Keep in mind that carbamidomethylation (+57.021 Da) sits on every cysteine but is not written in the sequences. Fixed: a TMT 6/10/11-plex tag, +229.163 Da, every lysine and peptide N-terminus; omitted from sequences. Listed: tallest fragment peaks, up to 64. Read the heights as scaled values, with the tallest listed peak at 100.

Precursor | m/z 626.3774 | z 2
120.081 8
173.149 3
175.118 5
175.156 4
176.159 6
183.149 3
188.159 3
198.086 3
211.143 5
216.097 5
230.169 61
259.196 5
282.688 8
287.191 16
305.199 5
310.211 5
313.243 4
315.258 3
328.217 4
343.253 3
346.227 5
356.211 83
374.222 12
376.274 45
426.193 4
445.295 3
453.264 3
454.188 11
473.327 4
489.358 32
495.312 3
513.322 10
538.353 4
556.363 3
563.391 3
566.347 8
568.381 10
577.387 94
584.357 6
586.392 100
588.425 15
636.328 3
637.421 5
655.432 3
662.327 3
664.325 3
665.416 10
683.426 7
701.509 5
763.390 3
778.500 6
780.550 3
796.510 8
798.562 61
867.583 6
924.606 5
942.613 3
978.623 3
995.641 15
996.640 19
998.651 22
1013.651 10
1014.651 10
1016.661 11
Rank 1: GS[+79.9663]PLVLK - 0.99
PTMs: phosphorylation on S2; From protein: Ankyrin repeat domain-containing protein 11 (ANKRD11, Q6UB99); Residues: 504-510; Order not shown by the fragments: none
Identified fragments: 577.387 = precursor-H3PO4^2+, 356.211 = b2-H3PO4, 230.169 = whole tag, 798.562 = y5, 376.274 = y1, 489.358 = y2, 287.191 = b1, 588.425 = y3, 454.188 = b2, 665.416 = b5-H3PO4, 566.347 = b4-H3PO4, 867.583 = y6-H3PO4, 778.500 = b6-H3PO4, 259.196 = a1, 310.211 = int PLV, 211.143 = int PL, 701.509 = y4, 426.193 = a2, 453.264 = b3-H3PO4, 183.149 = int PL-CO, 636.328 = a4, 664.325 = b4, 763.390 = b5

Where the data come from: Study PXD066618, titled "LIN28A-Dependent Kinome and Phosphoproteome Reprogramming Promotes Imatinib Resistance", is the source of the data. This one is from Homo sapiens. Sample conditions: material: cells; medium: IMDM with GlutaMAX and 10% fetal bovine serum; extract: pSer/pThr phosphopeptides (Ti4+-IMAC). The peptides come from proteins digested with trypsin. Instrument: Q Exactive Plus, HCD.